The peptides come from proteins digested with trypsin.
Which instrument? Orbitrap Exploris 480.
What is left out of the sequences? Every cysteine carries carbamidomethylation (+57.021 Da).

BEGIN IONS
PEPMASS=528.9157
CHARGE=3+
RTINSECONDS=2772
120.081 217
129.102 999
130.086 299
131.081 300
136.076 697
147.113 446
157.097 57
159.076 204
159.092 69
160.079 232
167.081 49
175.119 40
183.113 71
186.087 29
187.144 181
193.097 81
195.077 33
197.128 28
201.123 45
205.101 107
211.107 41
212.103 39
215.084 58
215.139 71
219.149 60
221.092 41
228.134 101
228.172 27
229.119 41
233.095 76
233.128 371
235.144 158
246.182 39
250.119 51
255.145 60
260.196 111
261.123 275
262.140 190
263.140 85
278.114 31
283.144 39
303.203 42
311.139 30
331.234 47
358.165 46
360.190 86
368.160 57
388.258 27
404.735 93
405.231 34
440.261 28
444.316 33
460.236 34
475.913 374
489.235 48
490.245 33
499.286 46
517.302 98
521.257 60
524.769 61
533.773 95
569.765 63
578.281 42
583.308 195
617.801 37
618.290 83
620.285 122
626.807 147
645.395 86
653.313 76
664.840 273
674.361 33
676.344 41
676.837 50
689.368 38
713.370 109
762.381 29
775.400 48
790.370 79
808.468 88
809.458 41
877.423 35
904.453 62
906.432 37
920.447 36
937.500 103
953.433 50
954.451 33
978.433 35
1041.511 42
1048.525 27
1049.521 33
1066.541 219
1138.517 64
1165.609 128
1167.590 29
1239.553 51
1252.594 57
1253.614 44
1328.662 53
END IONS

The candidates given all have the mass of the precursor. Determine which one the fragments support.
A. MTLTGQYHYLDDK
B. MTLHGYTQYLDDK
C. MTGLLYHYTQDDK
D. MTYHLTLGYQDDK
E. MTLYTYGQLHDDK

Answer: A
b and y ions matched to peaks: 12 for A, 8 for B, 5 for C, 4 for D and 6 for E.

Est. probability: 99%
Identified fragments: 129.10 is y1-H2O; 130.09 is y1-NH3; 136.08 is Imm-Y; 147.11 is y1; 205.10 is a2; 215.08 is b2-H2O; 233.10 is b2; 262.14 is y2; 490.25 is y4; 569.77 is y9++; 620.29 is y10++; 653.31 is y5; 676.84 is y11++; 790.37 is y6; 953.43 is y7; 1138.52 is y9; 1239.55 is y10